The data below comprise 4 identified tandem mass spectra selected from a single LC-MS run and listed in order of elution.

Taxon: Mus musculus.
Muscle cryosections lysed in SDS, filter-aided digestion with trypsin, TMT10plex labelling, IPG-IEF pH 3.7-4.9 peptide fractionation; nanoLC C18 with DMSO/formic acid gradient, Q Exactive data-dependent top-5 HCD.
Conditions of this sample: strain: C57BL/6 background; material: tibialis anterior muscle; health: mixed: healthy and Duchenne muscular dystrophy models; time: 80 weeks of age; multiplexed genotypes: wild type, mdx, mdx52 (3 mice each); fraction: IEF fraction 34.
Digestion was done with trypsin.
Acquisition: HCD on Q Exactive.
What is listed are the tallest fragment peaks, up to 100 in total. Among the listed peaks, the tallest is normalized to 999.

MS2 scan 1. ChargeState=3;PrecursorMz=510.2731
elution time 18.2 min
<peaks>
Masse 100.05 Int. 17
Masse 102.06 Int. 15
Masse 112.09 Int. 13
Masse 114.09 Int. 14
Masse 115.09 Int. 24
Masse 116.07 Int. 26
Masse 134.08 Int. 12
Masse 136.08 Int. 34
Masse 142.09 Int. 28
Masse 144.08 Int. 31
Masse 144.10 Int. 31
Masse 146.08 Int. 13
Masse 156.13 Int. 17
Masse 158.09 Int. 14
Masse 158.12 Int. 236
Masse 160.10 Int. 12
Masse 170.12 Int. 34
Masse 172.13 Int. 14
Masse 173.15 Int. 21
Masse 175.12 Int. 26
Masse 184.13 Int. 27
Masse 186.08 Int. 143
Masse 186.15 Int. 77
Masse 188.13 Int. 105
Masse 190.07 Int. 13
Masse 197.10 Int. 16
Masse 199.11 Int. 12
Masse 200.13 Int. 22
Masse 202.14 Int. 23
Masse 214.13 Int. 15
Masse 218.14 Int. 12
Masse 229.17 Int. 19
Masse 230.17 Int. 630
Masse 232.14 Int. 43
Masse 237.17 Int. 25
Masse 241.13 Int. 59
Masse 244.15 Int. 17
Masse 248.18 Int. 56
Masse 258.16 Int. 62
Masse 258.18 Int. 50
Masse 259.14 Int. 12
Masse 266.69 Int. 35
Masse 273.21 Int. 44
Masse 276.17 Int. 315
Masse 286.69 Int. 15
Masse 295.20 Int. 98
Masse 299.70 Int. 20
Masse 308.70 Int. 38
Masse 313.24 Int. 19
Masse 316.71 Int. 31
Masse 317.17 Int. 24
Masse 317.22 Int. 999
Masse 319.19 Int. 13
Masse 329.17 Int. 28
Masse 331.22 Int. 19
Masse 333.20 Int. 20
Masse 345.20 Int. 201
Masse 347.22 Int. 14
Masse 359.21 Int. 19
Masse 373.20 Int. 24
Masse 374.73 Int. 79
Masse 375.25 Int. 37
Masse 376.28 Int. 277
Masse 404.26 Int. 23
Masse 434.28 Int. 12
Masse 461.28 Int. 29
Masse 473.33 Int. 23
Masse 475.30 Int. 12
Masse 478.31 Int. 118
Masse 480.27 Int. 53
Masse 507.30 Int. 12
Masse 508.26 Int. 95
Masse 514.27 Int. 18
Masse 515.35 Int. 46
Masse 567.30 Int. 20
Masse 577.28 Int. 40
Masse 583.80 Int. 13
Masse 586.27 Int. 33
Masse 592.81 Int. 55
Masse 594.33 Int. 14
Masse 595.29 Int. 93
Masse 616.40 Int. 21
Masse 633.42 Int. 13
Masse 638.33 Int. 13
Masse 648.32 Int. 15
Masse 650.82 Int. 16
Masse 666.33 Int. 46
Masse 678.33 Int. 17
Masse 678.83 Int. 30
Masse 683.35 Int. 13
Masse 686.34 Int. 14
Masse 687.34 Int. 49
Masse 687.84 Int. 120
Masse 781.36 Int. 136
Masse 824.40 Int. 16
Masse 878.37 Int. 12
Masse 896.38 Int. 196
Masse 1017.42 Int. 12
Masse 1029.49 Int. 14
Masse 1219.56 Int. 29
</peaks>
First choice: (tmt)-DYSADDTRK(tmt)
Certainty: 99%
Fragment annotation: imm R-NH3 (112.09) | imm Y (136.08) | whole tag (230.17) | int. TR (258.16) | y2-NH3²⁺ (258.18) | y2²⁺ (266.69) | y3-NH3²⁺ (308.70) | y3²⁺ (317.22) | b1 (345.20) | y4²⁺ (374.73) | y1 (376.28) | a2 (480.27) | b2 (508.26) | y2-NH3 (515.35) | a3 (567.30) | y8-H2O²⁺ (583.80) | y8²⁺ (592.81) | b3 (595.29) | y3-NH3 (616.40) | y3 (633.42) | a4 (638.33) | b4-H2O (648.32) | b4 (666.33) | b5 (781.36) | b6-H2O (878.37) | b6 (896.38)

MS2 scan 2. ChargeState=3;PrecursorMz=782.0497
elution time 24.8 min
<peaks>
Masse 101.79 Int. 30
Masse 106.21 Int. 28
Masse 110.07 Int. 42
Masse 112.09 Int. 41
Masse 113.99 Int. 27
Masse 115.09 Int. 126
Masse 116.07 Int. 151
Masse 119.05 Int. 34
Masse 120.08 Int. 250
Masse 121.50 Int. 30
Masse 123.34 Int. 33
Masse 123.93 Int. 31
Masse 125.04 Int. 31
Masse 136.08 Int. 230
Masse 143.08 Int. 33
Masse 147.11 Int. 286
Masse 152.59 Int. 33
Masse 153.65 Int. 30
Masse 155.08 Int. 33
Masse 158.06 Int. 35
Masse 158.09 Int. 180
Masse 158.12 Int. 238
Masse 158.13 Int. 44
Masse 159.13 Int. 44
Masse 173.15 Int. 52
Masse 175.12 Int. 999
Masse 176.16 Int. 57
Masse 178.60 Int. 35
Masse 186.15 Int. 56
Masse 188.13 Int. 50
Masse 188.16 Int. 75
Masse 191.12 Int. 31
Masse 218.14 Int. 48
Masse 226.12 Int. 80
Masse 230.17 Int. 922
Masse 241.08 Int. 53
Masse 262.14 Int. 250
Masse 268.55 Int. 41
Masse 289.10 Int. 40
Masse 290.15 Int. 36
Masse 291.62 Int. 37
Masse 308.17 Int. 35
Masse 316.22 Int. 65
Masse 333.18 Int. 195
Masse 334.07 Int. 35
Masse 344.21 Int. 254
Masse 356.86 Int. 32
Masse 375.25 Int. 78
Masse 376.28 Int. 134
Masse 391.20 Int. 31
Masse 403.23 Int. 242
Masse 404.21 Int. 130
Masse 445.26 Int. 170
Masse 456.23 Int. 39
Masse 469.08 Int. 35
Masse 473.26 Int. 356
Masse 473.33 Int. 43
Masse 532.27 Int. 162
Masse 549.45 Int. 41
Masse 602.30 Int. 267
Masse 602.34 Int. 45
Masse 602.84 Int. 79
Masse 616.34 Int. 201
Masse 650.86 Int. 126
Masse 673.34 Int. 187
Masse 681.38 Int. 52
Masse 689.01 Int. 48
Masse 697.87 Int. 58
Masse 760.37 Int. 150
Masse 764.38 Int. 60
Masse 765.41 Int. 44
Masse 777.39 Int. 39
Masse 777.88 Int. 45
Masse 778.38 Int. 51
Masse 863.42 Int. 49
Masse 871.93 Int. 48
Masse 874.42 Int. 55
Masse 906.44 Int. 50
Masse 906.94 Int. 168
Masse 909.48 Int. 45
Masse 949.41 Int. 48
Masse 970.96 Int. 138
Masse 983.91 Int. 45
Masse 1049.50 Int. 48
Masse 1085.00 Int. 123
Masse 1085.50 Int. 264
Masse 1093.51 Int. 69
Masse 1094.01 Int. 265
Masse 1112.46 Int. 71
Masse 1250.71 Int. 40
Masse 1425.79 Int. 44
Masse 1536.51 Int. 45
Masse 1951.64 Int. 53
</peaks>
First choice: (tmt)-NEEASNK(tmt)YC(cam)QEELDR selected as M+1
Certainty: 90%
Fragment annotation: imm R-NH3 (112.09) | imm Y (136.08) | y1-NH3 (158.09) | y1 (175.12) | whole tag (230.17) | int. C(cam)Q (289.10) | y2 (290.15) | a1 (316.22) | b1 (344.21) | y3 (403.23) | a2 (445.26) | b2-NH3 (456.23) | b2 (473.26) | y4 (532.27) | b3 (602.30) | b7²⁺ (616.34) | b4 (673.34) | b8²⁺ (697.87) | b5 (760.37) | b9²⁺ (777.88) | b9²⁺+i (778.38) | b6 (874.42) | b11²⁺ (906.44) | b11²⁺+i (906.94) | y7 (949.41) | b12²⁺ (970.96) | b14²⁺ (1085.00) | b14²⁺+i (1085.50) | y8 (1112.46)

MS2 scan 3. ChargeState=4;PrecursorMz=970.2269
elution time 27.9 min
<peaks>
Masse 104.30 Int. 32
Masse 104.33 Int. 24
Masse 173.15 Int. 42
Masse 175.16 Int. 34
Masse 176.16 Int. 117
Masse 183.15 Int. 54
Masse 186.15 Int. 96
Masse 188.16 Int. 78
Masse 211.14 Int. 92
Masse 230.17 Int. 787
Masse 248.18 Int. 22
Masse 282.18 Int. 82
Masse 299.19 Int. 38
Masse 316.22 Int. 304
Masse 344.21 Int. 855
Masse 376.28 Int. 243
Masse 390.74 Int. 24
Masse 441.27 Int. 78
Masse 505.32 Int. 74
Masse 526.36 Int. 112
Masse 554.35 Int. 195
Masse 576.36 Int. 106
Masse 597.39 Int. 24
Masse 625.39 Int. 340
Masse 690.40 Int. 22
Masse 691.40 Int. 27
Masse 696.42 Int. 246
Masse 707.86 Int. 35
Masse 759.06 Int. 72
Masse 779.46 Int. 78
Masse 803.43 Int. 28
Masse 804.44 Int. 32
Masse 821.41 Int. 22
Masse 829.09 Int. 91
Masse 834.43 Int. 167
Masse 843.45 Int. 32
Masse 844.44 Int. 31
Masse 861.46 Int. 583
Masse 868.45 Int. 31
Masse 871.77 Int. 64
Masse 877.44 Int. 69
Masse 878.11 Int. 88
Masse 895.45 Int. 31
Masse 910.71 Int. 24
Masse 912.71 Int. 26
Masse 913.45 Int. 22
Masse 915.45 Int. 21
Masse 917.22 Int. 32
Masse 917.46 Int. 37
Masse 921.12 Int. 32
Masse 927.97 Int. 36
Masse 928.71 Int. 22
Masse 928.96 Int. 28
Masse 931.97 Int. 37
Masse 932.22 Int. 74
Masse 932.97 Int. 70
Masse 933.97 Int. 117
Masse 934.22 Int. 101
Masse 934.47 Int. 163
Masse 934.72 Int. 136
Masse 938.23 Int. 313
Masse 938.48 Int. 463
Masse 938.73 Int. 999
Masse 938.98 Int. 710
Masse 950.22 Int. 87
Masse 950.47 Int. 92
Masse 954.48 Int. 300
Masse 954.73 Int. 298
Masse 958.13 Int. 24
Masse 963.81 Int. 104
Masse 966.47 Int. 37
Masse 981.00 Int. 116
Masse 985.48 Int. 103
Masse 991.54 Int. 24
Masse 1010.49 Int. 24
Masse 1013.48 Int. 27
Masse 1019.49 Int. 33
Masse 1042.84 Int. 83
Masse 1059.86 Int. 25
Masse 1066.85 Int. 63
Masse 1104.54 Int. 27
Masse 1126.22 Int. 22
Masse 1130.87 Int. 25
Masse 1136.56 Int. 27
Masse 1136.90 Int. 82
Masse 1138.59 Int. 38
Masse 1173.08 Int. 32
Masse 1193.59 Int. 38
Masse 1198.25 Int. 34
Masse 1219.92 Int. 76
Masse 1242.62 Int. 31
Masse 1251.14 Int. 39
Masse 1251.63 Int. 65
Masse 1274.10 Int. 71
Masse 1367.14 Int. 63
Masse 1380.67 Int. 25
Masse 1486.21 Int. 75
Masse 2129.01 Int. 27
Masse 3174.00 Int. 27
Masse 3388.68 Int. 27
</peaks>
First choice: (tmt)-NPLAAM(ox)M(ox)EEEPESARPEEGK(tmt)SQDGNNAEK(tmt)
Certainty: 99%
Fragment annotation: whole tag (230.17) | int. PLA (282.18) | a1 (316.22) | b1 (344.21) | y1 (376.28) | b2 (441.27) | y2 (505.32) | a3 (526.36) | b3 (554.35) | y3 (576.36) | a4 (597.39) | b4 (625.39) | y4 (690.40) | b5 (696.42) | y17³⁺ (759.06) | b6-CH4SO (779.46) | y11²⁺ (803.43) | y5 (804.44) | y19³⁺ (834.43) | b6 (843.45) | y6-NH3 (844.44) | y6 (861.46) | y20³⁺ (877.44) | y14²⁺ (981.00) | y8 (1104.54) | y19-NH3²⁺ (1242.62) | y19²⁺ (1251.14) | y19²⁺+i (1251.63)

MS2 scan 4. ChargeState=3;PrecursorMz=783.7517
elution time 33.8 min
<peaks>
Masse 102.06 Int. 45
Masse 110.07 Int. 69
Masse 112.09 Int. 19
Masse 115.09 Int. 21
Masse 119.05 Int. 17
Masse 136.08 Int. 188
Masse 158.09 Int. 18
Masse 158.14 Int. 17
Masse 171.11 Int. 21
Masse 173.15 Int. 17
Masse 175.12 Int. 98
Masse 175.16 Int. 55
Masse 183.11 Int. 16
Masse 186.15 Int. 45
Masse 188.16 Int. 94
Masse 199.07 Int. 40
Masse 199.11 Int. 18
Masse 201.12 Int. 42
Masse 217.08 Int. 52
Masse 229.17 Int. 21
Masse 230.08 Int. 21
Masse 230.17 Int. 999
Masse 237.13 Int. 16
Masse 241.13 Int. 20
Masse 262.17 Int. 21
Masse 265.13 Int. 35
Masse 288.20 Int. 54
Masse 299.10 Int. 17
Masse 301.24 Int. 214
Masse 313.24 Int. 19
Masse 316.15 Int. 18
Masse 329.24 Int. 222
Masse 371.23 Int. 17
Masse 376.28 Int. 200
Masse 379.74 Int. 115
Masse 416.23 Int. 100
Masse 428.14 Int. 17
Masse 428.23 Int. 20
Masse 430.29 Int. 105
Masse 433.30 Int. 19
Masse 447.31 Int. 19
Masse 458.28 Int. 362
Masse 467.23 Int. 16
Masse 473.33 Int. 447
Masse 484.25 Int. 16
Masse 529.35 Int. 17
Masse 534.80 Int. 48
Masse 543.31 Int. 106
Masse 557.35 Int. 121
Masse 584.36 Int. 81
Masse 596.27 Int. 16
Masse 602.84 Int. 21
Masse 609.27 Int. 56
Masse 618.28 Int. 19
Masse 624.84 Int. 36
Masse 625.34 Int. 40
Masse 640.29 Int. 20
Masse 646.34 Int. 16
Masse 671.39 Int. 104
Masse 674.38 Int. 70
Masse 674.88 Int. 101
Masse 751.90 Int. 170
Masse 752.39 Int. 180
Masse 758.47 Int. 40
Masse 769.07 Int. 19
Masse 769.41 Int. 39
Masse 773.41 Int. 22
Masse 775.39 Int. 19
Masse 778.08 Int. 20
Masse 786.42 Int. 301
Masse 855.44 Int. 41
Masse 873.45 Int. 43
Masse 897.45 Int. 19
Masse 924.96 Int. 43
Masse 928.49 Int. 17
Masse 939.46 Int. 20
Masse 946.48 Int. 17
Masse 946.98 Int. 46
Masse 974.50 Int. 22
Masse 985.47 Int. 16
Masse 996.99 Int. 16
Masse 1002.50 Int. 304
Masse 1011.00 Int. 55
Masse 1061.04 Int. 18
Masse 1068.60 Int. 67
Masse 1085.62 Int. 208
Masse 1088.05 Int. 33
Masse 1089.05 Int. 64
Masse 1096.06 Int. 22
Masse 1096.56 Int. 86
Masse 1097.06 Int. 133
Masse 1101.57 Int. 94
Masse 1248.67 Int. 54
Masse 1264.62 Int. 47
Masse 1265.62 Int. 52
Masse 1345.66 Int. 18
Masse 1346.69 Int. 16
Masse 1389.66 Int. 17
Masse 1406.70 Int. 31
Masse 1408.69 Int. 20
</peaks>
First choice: (tmt)-VEVNDSEVYPTEREPK(tmt)
Certainty: 99%
Fragment annotation: imm E (102.06) | imm R-NH3 (112.09) | imm Y (136.08) | int. PT-CO (171.11) | int. SE-H2O (199.07) | int. PT (199.11) | int. SE (217.08) | int. ND (230.08) | whole tag (230.17) | a1 (301.24) | int. SEV (316.15) | b1 (329.24) | y4-NH3²⁺ (371.23) | y1 (376.28) | y4²⁺ (379.74) | a2 (430.29) | b2 (458.28) | y2 (473.33) | int. PTER (484.25) | a3 (529.35) | y7-NH3²⁺ (534.80) | y7²⁺ (543.31) | b3 (557.35) | y3-H2O (584.36) | y8²⁺ (624.84) | y8²⁺+i (625.34) | b4 (671.39) | y9²⁺ (674.38) | y9²⁺+i (674.88) | y4 (758.47) | y11-H2O²⁺ (773.41) | precursor-NH3³⁺ (778.08) | b5 (786.42) | b6-H2O (855.44) | b6 (873.45) | y14²⁺ (946.48) | a7 (974.50) | b7-NH3 (985.47) | b7 (1002.50) | y15²⁺ (1011.00) | y7-NH3 (1068.60) | y7 (1085.62) | b8 (1101.57) | y8 (1248.67) | b9 (1264.62) | b9+i (1265.62)